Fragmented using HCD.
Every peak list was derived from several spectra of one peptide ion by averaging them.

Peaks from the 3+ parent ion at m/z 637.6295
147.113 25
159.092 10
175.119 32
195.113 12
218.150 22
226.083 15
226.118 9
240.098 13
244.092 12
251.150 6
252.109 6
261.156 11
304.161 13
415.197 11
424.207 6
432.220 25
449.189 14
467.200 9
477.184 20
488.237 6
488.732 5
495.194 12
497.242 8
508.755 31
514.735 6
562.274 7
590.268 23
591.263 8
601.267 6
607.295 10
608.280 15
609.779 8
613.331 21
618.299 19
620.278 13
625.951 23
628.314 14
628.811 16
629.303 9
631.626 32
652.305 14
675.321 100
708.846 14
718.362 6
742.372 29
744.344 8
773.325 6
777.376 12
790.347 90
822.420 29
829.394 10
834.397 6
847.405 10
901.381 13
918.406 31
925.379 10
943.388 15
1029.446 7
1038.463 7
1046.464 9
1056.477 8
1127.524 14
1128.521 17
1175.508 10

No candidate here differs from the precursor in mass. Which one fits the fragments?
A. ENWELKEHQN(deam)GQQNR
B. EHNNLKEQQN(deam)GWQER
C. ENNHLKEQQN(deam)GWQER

C
Series b and y, matched ions: 4 for A, 14 for B and 17 for C.

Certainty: almost certain, 99%
Matched peaks: imm W 159.092 | y_1 175.119 | b_2-H2O 226.083 | b_2 244.092 | int. HL 251.150 | int. NH 252.109 | y_2 304.161 | y_3-NH3 415.197 | b_7-H2O(2+) 424.207 | y_3 432.220 | a_4 467.200 | b_4-H2O 477.184 | b_8-H2O(2+) 488.237 | b_8-NH3(2+) 488.732 | b_4 495.194 | b_8(2+) 497.242 | y_8-H2O(2+) 514.735 | b_5-H2O 590.268 | b_5-H2O 13C 591.263 | y_4-NH3 601.267 | b_5 608.280 | b_10-H2O(2+) 609.779 | y_4 618.299 | p-H2O(3+) 631.626 | y_10(2+) 652.305 | y_5 675.321 | y_11(2+) 708.846 | b_6-H2O 718.362 | y_6-NH3 773.325 | y_12(2+) 777.376 | y_6 790.347 | y_13(2+) 834.397 | b_7-H2O 847.405 | y_7-NH3 901.381 | y_7 918.406 | y_8-NH3 1029.446 | y_8 1046.464 | y_9 1175.508